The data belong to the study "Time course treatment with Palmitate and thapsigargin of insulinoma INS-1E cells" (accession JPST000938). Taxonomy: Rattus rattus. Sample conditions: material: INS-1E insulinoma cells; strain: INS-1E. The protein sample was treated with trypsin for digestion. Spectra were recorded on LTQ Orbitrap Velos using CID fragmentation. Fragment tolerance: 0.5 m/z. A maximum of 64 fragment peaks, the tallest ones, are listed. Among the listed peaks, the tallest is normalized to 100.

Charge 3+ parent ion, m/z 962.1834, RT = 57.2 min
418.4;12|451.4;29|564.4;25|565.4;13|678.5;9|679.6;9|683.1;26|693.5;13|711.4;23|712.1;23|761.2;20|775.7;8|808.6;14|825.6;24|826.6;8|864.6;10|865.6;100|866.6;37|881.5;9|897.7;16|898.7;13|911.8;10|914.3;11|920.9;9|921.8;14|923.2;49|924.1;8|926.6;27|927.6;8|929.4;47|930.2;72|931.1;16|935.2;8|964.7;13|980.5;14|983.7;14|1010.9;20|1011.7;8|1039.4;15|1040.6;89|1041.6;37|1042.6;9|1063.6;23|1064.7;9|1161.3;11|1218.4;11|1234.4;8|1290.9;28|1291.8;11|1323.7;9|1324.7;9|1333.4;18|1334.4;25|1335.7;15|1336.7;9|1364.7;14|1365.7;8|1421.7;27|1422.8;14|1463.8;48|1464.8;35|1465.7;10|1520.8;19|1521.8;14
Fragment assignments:
y1	451.4
y2	564.4
y3	693.5
y4	808.6
y5	865.6
y6	964.7
y7	1063.6
y10	1364.7
y10++	683.1
y11	1421.7
y11++	711.4
y12++	775.7
y15++	923.2
y17++	980.5
y21++	1234.4
b1	418.4
b3	678.5
b4	825.6
b5	926.6
b6	983.7
b7	1040.6
b10	1335.7
b11	1463.8
b12	1520.8
b12++	761.2
b20++	1161.3
b4 iso1	826.6
y5 iso1	866.6
b5 iso1	927.6
b7 iso1	1041.6
y7 iso1	1064.7
b10 iso1	1336.7
y10 iso1	1365.7
y11 iso1	1422.8
b11 iso1	1464.8
b12 iso1	1521.8
Ranking: {"(itraq8)-IM(ox)LFTGGPPTQGPGM(ox)VVGDELK(itraq8)": "99%"}
Modifications: an iTRAQ 8-plex tag on the N-terminus, oxidation on M2, oxidation on M15 and an iTRAQ 8-plex tag on K22
Bond coverage: 16 of 21
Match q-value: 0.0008
Precursor neutral mass: 2883.528 Da
Residues the ladder does not order: M2-L3, P8-T10, P13-M15